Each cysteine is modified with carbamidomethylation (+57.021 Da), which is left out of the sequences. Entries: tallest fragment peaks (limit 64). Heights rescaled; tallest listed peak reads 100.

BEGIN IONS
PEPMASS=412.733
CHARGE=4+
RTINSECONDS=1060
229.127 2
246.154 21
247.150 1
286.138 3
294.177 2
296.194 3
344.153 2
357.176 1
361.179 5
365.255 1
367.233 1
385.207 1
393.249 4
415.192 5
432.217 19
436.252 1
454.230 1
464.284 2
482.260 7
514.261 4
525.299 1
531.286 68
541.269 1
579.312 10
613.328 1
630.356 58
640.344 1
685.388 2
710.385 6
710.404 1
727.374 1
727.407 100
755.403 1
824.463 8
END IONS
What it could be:
  AQKAGGTLPPNALQPGK 60%
  another sequence or form 40%
Precursor neutral mass: 1646.903 Da
Peak annotations:
ion	m/z
b8	727.407
b9	824.463
b8-NH3	710.385
y5-NH3	525.299

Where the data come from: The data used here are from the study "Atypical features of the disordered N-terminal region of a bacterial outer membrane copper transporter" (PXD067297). Species of origin: Caulobacter vibrioides NA1000. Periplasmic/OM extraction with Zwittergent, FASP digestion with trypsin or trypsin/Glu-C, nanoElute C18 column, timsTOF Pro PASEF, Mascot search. Recorded for this sample: strain: NA1000; medium: PYE. Digestion was done with trypsin. Spectra from timsTOF Pro.